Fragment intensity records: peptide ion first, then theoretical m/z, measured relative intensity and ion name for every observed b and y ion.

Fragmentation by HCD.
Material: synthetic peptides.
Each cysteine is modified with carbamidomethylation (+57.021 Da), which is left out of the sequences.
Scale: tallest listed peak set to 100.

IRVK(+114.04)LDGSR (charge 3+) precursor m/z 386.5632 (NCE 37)
175.119 Th / 41 "y1"
262.151 Th / 6 "y2"
270.192 Th / 24 "b2"
319.172 Th / 100 "y3"
369.261 Th / 10 "b3"
434.199 Th / 57 "y4"
522.799 Th / 9 "y8^2+"
547.283 Th / 30 "y5"
611.399 Th / 6 "b4"
789.421 Th / 1 "y6"

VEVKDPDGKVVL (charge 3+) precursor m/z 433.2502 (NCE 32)
132.102 Th / 36 "y1"
229.118 Th / 43 "b2"
231.170 Th / 21 "y2"
286.158 Th / 2 "b5^2+"
328.187 Th / 2 "b3"
364.221 Th / 6 "y7^2+"
458.334 Th / 3 "y4"
484.756 Th / 9 "b9^2+"
485.782 Th / 16 "y9^2+"
515.355 Th / 15 "y5"
534.290 Th / 9 "b10^2+"
535.316 Th / 13 "y10^2+"
571.309 Th / 15 "b5"
583.824 Th / 2 "b11^2+"
599.838 Th / 11 "y11^2+"
630.382 Th / 14 "y6"
727.435 Th / 100 "y7"
842.462 Th / 20 "y8"
968.505 Th / 4 "b9"
970.557 Th / 5 "y9"

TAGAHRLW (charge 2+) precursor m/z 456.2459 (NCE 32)
173.092 Th / 26 "b2"
205.097 Th / 7 "y1"
230.114 Th / 17 "b3"
297.659 Th / 4 "b6^2+"
306.174 Th / 26 "y4^2+"
318.181 Th / 3 "y2"
341.693 Th / 11 "y5^2+"
354.201 Th / 4 "b7^2+"
370.204 Th / 37 "y6^2+"
405.722 Th / 32 "y7^2+"
474.282 Th / 17 "y3"
594.311 Th / 7 "b6"
611.341 Th / 38 "y4"
682.378 Th / 14 "y5"
707.395 Th / 2 "b7"
739.400 Th / 100 "y6"
810.437 Th / 15 "y7"